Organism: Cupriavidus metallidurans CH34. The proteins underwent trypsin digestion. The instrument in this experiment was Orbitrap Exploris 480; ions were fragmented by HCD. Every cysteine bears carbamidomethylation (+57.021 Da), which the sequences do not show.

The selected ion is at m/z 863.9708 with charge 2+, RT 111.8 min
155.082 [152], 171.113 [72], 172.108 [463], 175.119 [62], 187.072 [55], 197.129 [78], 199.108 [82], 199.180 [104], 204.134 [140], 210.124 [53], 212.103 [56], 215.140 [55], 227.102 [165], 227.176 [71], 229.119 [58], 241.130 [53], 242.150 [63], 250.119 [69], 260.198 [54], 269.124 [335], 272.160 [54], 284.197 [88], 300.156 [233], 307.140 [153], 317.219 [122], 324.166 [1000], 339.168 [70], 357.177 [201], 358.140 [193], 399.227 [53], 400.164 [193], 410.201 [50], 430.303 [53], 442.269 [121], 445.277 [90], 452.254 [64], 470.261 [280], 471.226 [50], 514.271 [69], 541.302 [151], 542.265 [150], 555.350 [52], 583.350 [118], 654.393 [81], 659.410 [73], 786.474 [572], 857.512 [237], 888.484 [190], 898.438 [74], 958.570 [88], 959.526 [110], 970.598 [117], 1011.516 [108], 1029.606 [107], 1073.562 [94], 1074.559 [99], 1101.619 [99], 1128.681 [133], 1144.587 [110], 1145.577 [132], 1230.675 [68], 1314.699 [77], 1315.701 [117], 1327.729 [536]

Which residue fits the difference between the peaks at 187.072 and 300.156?
The interval measures 113.084 and matches leucine or isoleucine (L/I), residue mass 113.084.

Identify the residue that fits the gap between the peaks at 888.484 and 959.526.
Observed 71.042, residue mass 71.037, matched to alanine (A).

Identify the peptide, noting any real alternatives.
1. ADILGLANAGGDTINAIK - 0.99

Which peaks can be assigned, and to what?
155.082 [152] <?>, 171.113 [72] <?>, 172.108 [463] <?>, 175.119 [62] <?>, 187.072 [55] <b(2)>, 197.129 [78] <?>, 199.108 [82] <?>, 199.180 [104] <?>, 204.134 [140] <?>, 210.124 [53] <?>, 212.103 [56] <?>, 215.140 [55] <?>, 227.102 [165] <?>, 227.176 [71] <?>, 229.119 [58] <?>, 241.130 [53] <?>, 242.150 [63] <?>, 250.119 [69] <?>, 260.198 [54] <y(2)>, 269.124 [335] <?>, 272.160 [54] <a(3)>, 284.197 [88] <?>, 300.156 [233] <b(3)>, 307.140 [153] <?>, 317.219 [122] <?>, 324.166 [1000] <?>, 339.168 [70] <?>, 357.177 [201] <?>, 358.140 [193] <?>, 399.227 [53] <?>, 400.164 [193] <?>, 410.201 [50] <?>, 430.303 [53] <?>, 442.269 [121] <a(5)>, 445.277 [90] <y(4)>, 452.254 [64] <b(5)-18>, 470.261 [280] <b(5)>, 471.226 [50] <?>, 514.271 [69] <?>, 541.302 [151] <?>, 542.265 [150] <?>, 555.350 [52] <a(6)>, 583.350 [118] <b(6)>, 654.393 [81] <b(7)>, 659.410 [73] <y(6)>, 786.474 [572] <?>, 857.512 [237] <?>, 888.484 [190] <y(9)>, 898.438 [74] <?>, 958.570 [88] <?>, 959.526 [110] <y(10)>, 970.598 [117] <?>, 1011.516 [108] <?>, 1029.606 [107] <?>, 1073.562 [94] <y(11)>, 1074.559 [99] <y(11) 13C>, 1101.619 [99] <?>, 1128.681 [133] <?>, 1144.587 [110] <y(12)>, 1145.577 [132] <?>, 1230.675 [68] <?>, 1314.699 [77] <y(14)>, 1315.701 [117] <y(14) 13C>, 1327.729 [536] <?>
Likely interfering peptide: GGPGMPEMLAPTSAIIGK (2+, m/z 863.95): 204.134 y(2); 212.103 b(3); 269.124 b(4); 317.219 y(3); 400.164 b(5); 430.303 y(4); 786.474 y(8); 857.512 y(9); 970.598 y(10); 1230.675 y(12); 1327.729 y(13)